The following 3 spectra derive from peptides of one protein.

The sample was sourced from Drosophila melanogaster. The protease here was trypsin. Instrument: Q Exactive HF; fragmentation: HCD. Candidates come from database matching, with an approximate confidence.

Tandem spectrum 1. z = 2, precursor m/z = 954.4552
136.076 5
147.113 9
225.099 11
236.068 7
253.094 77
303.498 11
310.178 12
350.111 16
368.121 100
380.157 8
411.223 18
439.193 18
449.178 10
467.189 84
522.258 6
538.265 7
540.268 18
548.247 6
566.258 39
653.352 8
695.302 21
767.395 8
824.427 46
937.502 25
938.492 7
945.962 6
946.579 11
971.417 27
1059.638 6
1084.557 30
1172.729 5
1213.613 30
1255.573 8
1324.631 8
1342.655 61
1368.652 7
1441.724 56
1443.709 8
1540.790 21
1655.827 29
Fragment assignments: 147.113 [y1 +K], 310.178 [y2 +Y], 411.223 [y3 +T], 540.268 [y4 +E], 653.352 [y5 +I], 767.395 [y6 +N], 937.502 [y8 +IG], 1213.613 [y10 +EF], 1342.655 [y11 +E], 1441.724 [y12 +V], 1540.790 [y13 +V], 1655.827 [y14 +D], 253.094 [b2 +DH], 368.121 [b3 +D], 467.189 [b4 +V], 566.258 [b5 +V], 695.302 [b6 +E], 971.417 [b8 +EF], 1255.573 [b11 +IGN], 1368.652 [b12 +I], 522.258 [y4-18], 350.111 [b3-18], 449.178 [b4-18], 548.247 [b5-18], 225.099 [a2], 439.193 [a4], 538.265 [a5], 136.076 [Imm-Y]
Interpretation: DHDVVEEFIGNIETYK
Estimated confidence: confident, 99%

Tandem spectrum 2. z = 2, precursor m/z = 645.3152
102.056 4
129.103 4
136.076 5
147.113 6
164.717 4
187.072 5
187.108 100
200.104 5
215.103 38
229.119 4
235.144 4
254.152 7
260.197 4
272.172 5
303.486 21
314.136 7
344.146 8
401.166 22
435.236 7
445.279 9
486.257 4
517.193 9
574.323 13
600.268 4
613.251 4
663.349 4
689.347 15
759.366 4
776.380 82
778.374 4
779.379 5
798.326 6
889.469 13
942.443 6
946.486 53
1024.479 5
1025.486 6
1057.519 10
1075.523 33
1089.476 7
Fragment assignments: 147.113 [y1 +K], 260.197 [y2 +L], 445.279 [y4 +NA], 574.323 [y5 +E], 689.347 [y6 +D], 776.380 [y7 +S], 889.469 [y8 +I], 946.486 [y9 +G], 1075.523 [y10 +E], 215.103 [b2 +DV], 344.146 [b3 +E], 401.166 [b4 +G], 129.103 [y1-18], 1057.519 [y10-18], 187.108 [a2], 187.072 [int. EG], 229.119 [int. VE], 102.056 [Imm-E]
Interpretation: DVEGISDENALK
Estimated confidence: confident, 99%

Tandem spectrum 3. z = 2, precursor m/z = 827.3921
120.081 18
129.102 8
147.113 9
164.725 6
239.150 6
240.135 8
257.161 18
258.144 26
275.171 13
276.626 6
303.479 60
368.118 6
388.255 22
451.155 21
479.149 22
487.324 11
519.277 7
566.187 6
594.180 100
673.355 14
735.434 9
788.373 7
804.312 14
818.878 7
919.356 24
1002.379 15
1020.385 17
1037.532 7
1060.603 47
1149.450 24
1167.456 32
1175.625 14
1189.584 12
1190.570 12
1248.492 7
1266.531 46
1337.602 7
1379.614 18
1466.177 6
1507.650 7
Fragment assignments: 147.113 [y1 +K], 275.171 [y2 +Q], 388.255 [y3 +I], 487.324 [y4 +V], 735.434 [y6 +TF], 1060.603 [y9 +PID], 1175.625 [y10 +D], 479.149 [b4], 594.180 [b5 +D], 804.312 [b7 +PI], 919.356 [b8 +D], 1020.385 [b9 +T], 1167.456 [b10 +F], 1266.531 [b11 +V], 1379.614 [b12 +I], 1507.650 [b13 +Q], 129.102 [y1-18], 257.161 [y2-18], 258.144 [y2-17], 1002.379 [b9-18], 1149.450 [b10-18], 1248.492 [b11-18], 451.155 [a4], 566.187 [a5], 818.878 [precursor-17(2+)], 368.118 [int. DDH], 673.355 [int. PIDTFV], 120.081 [Imm-F]
Interpretation: [-17.0265]-QDDHDPIDTFVIQK
Estimated confidence: confident, 99%

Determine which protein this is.
Activity-regulated cytoskeleton associated protein 1 (Arc1, Q7K1U0).

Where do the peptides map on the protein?
DHDVVEEFIGNIETYK (57-72), DVEGISDENALK (73-84), QDDHDPIDTFVIQK (137-150).

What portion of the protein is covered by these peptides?
Coverage by residue: 42 of 254 (17%).